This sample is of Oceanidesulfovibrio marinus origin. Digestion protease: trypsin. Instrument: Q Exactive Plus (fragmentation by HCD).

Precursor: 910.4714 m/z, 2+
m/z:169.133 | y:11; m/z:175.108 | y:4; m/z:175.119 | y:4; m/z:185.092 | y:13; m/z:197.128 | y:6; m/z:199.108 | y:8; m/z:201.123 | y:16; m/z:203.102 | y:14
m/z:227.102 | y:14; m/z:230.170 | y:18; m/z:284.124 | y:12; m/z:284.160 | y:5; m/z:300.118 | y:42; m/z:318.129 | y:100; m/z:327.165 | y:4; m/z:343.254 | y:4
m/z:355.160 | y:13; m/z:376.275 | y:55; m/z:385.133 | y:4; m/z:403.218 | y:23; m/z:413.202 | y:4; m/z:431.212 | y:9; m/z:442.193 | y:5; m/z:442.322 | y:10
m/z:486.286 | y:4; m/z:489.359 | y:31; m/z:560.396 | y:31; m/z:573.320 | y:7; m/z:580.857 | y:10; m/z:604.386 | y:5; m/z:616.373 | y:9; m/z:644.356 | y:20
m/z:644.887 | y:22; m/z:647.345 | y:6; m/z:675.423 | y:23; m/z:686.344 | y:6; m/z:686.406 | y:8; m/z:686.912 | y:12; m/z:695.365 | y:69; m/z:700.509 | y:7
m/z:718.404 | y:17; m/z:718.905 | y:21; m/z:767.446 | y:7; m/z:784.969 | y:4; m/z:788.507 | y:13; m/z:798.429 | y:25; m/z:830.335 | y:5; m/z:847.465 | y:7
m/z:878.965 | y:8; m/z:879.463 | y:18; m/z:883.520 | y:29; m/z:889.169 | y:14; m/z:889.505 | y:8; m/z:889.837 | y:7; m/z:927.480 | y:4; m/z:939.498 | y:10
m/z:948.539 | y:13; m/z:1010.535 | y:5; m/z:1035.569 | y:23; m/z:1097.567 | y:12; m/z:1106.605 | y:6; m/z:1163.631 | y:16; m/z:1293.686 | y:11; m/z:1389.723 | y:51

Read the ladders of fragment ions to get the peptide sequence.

The precursor at m/z 910.4714 with charge 2+ has a neutral mass of 1818.928 Da.

We read the y series from the C-terminus, starting from water plus a proton (19.018):
y1 376.275: +357.257 = K(+229.16)
y2 489.359: +113.084 = L/I
y3 560.396: +71.037 = A
y4 675.423: +115.027 = D
y5 788.507: +113.084 = L/I
y6 948.539: +160.032 = C(+57.02)
y7 1035.569: +87.030 = S
y8 1106.605: +71.036 = A
y9 1163.631: +57.026 = G
y11 1389.723: +226.092 = maybe E + P; order not shown
Interval from the last y ion to the full peptide (MH+): 430.21 = residues left unassigned

b ladder as read from the N-terminus, with a proton (1.007) as the base:
b2 203.102: +202.095 = maybe A + M, or T + T; order not shown
b3 318.129: +115.027 = D
b4 431.212: +113.083 = L/I

These singly charged ions give only part of the sequence: [gap 202.095]DL[gap 226.092]GASC(+57.02)LDALK(+229.16). L is written for L/I.

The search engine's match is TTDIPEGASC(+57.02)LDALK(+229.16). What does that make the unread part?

- TT: calculated 202.095, observed 202.095
- PE: calculated 226.095, observed 226.092
Whole peptide: calculated 1818.924 Da, measured 1818.928.

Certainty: firm, 99%
Peaks accounted for: y1 at 376.28, y2 at 489.36, y3 at 560.40, y4 at 675.42, y5 at 788.51, y6 at 948.54, y7 at 1035.57, y8 at 1106.61, y9 at 1163.63, y11 at 1389.72, y11 2+ at 695.37, b2 at 203.10, b3 at 318.13, b4 at 431.21, b2-H2O at 185.09, b3-H2O at 300.12, b4-H2O at 413.20, a2 at 175.11, a4 at 403.22, internal PE-CO at 199.11, internal PE at 227.10, internal PEG at 284.12, internal PEGA at 355.16, internal PEGAS at 442.19, cleaved tag at 230.17